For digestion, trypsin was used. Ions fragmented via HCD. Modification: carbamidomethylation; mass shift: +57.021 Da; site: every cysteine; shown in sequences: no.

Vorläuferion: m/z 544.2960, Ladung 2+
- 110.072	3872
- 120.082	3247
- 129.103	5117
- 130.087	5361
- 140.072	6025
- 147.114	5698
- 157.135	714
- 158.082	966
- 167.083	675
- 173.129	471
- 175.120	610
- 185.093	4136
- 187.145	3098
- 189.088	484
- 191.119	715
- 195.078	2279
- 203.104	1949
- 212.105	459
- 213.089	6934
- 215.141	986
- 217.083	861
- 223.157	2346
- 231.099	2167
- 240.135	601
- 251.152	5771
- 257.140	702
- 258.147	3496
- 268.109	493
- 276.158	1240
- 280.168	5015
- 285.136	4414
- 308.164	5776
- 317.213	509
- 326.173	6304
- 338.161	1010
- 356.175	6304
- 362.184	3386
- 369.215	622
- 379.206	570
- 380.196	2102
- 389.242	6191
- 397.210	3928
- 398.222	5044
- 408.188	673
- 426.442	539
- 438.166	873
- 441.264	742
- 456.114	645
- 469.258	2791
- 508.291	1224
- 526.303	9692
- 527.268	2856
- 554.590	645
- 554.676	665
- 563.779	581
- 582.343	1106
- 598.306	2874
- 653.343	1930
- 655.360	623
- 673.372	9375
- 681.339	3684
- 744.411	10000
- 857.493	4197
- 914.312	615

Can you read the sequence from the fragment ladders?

The precursor has m/z 544.2960 and charge 2+, which gives a neutral mass of 1086.577 Da.

In the y series, reading runs from the C-terminus and begins at water plus a proton (19.018):
y1 147.114: +128.096 = K
y2 276.158: +129.044 = E
y3 389.242: +113.084 = L/I
y4 526.303: +137.061 = H
y5 673.372: +147.069 = F
y6 744.411: +71.039 = A
y7 857.493: +113.082 = L/I
Spacing between the final y ion and MH+: 230.09 = a gap consistent with E + T, or M + V

Putting the steps together: [230.09]LAFHLEK. This is not a full sequence. L is written for L/I.

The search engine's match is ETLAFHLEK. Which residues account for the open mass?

- ET: calculated 230.090, observed 230.09
The whole peptide comes to 1086.571 Da, against 1086.577 measured.

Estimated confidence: high, 99%
Interpreted peaks:
147.114  y1
276.158  y2
389.242  y3
526.303  y4
673.372  y5
744.411  y6
857.493  y7
231.099  b2
129.103  y1-H2O
130.087  y1-NH3
258.147  y2-H2O
508.291  y4-H2O
655.360  y5-H2O
213.089  b2-H2O
326.173  b3-H2O
397.210  b4-H2O
681.339  b6-H2O
203.104  a2
187.145  internal TL-CO
215.141  internal TL
223.157  internal HL-CO
251.152  internal HL
257.140  internal FH-CO
285.136  internal FH
356.175  internal AFH
362.184  internal HLE-H2O
380.196  internal HLE
398.222  internal FHL
469.258  internal LAFH
527.268  internal FHLE
110.072  immonium H
120.082  immonium F